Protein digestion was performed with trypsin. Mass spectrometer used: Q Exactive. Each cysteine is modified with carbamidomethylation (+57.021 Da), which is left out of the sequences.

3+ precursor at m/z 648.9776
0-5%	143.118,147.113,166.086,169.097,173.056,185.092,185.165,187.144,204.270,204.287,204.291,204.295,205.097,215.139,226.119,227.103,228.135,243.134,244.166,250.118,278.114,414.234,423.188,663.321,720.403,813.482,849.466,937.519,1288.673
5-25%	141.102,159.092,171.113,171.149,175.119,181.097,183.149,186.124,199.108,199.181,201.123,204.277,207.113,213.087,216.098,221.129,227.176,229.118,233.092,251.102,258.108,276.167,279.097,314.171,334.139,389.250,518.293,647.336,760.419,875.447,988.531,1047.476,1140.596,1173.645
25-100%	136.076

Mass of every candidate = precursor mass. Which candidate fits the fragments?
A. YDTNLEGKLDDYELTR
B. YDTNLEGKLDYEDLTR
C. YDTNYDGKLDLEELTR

YDTNYDGKLDLEELTR, option C.

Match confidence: 0.99
Peak annotations: 136.076: imm(Y), 988.531: y8, 875.447: y7, 175.119: y1, 251.102: a2, 279.097: b2, 647.336: y5, 216.098: internal TN, 518.293: y4, 760.419: y6, 201.123: internal LD-CO, 186.124: y3-H2O^2+, 389.250: y3, 1173.645: y10, 229.118: internal LD, 276.167: y2, 414.234: internal DGKL, 187.144: internal LT-CO, 1288.673: y11, 243.134: internal LE, 215.139: internal LT, 250.118: internal NY-CO, 278.114: internal NY, 173.056: internal DG